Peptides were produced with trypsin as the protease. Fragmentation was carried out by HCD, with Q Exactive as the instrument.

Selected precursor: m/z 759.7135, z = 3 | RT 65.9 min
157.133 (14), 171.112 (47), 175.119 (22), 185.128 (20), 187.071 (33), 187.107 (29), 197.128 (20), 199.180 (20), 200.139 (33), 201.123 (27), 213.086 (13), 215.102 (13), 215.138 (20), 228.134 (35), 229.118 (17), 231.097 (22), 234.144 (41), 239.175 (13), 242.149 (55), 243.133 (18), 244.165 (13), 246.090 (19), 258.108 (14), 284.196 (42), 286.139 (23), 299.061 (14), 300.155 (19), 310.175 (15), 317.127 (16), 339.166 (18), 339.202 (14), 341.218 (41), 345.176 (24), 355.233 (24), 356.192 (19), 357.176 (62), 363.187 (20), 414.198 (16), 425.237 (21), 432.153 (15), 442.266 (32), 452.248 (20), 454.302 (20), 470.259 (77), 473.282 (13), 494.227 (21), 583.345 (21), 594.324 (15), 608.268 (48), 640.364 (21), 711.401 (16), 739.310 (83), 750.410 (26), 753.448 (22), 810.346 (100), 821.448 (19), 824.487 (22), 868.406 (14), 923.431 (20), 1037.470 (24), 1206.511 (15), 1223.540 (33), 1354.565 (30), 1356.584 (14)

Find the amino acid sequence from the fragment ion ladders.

Converting the precursor at m/z 759.7135 (3+) to neutral mass gives 2276.119 Da.

y series, C-terminal residue first, counted from water plus a proton (19.018):
y2 234.144: +215.126 = a gap, perhaps K + S
y3 363.187: +129.043 = E
y4 494.227: +131.040 = M
y5 608.268: +114.041 = N
y6 739.310: +131.042 = M
y7 810.346: +71.036 = A
y8 923.431: +113.085 = L/I
y9 1037.470: +114.039 = N
y(n) 1223.540: +186.070 = a gap, perhaps W, or A + D, or E + G
y(n) 1354.565: +131.025 = M
Step from the final y ion to the whole peptide (MH+): 922.56 = a stretch that the mass alone does not identify

b ladder from the N-terminus, baseline proton = 1.007:
b(n) 187.071: +186.064 = a gap, perhaps W, or A + D, or E + G
b(n) 300.155: +113.084 = L/I
b(n) 357.176: +57.021 = G
b(n) 470.259: +113.083 = L/I
b(n) 583.345: +113.086 = L/I
b(n) 640.364: +57.019 = G
b(n) 753.448: +113.084 = L/I
b(n) 824.487: +71.039 = A

The complement of y 1354.565 lies 99.08 from b 824.487: V

Partial sequence: (186.064 Da)LGLLGLAVM(186.070 Da)NLAMNME(215.126 Da). L = Leu or Ile.

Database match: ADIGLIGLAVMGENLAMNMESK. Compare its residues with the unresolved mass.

186.064 Da is AD, whose residues add up to 186.064.
186.070 Da is GE, whose residues add up to 186.064.
215.126 Da is SK, whose residues add up to 215.127.
Total: 2276.121 Da calculated, 2276.119 Da from the precursor.

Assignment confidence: 99%
Explained peaks: 157.133 [int(LA-CO)]; 171.112 [int(IG)]; 185.128 [int(LA)]; 187.071 [b2]; 200.139 [int(NL-CO)]; 201.123 [int(DI-CO)]; 228.134 [int(NL)]; 229.118 [int(DI)]; 234.144 [y2]; 242.149 [int(GLA)]; 246.090 [int(MN)]; 284.196 [int(IGL)]; 286.139 [int(DIG)]; 300.155 [b3]; 317.127 [int(AMN)]; 339.166 [b4-H2O]; 341.218 [int(GLIG)]; 345.176 [y3-H2O]; 355.233 [int(IGLA)]; 357.176 [b4]; 363.187 [y3]; 414.198 [int(GENL)]; 432.153 [int(MGEN)]; 442.266 [a5]; 452.248 [b5-H2O]; 470.259 [b5]; 494.227 [y4]; 583.345 [b6]; 608.268 [y5]; 640.364 [b7]; 739.310 [y6]; 753.448 [b8]; 810.346 [y7]; 824.487 [b9]; 923.431 [y8]; 1037.470 [y9]; 1206.511 [y11-NH3]; 1223.540 [y11]; 1354.565 [y12]